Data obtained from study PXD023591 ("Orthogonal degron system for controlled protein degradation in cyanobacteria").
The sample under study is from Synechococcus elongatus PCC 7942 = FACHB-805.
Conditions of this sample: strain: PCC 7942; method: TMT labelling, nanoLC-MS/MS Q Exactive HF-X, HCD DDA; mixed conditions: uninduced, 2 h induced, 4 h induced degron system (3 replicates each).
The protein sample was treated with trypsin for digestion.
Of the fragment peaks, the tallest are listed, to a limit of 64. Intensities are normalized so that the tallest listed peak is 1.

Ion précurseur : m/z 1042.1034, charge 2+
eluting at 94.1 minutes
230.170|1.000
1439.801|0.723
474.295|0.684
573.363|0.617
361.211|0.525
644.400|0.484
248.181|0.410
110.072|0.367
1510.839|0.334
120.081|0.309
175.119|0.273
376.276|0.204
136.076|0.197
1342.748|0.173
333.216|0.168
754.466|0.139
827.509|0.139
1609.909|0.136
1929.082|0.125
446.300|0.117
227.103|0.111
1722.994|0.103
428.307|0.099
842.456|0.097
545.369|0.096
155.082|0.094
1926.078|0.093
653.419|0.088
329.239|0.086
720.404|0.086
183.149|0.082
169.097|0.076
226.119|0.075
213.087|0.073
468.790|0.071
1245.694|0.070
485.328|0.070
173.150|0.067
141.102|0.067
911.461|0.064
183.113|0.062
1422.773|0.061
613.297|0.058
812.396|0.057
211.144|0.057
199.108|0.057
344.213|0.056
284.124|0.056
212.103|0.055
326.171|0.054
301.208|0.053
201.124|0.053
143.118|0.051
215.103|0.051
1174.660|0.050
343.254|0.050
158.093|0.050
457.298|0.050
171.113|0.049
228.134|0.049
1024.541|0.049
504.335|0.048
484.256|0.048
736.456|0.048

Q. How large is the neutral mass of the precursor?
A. Neutral mass: 2082.192 Da; formula: (m/z − 1.00728) × 2.

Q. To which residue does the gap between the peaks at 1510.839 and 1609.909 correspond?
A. gap=99.070; residue=valine (V); residue mass=99.068

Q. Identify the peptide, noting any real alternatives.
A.
* (+229.16)-MLVAPPAFAEAQVLLQR (99%)

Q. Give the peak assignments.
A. y1 175.119, y7 827.509, y10 1174.660, y11 1245.694, y12 1342.748, y13 1439.801, y13++ 720.404, y14 1510.839, y15 1609.909, y16 1722.994, b1 361.211, b2 474.295, b3 573.363, b4 644.400, y1-NH3 158.093, y13-NH3 1422.773, a1 333.216, a2 446.300, a3 545.369, AP-CO internal 141.102, VA-CO internal 143.118, AP internal 169.097, VA internal 171.113, QV internal 228.134, PPAFA internal 484.256, PPAFAE internal 613.297, imm F 120.081, whole tag 230.170

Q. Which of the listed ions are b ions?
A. b1, b2, b3 and b4.

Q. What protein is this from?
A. Anthranilate phosphoribosyltransferase (trpD, Q31LB6), residues 1 to 17 (other genes whose proteins hold it: 1).

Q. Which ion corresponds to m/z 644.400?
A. Peak at m/z 644.400, assigned b4: the first 4 residues (MLVA), charge 1+.

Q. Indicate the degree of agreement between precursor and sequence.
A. The error is +2.9 ppm, given a calculated m/z of 1042.1004.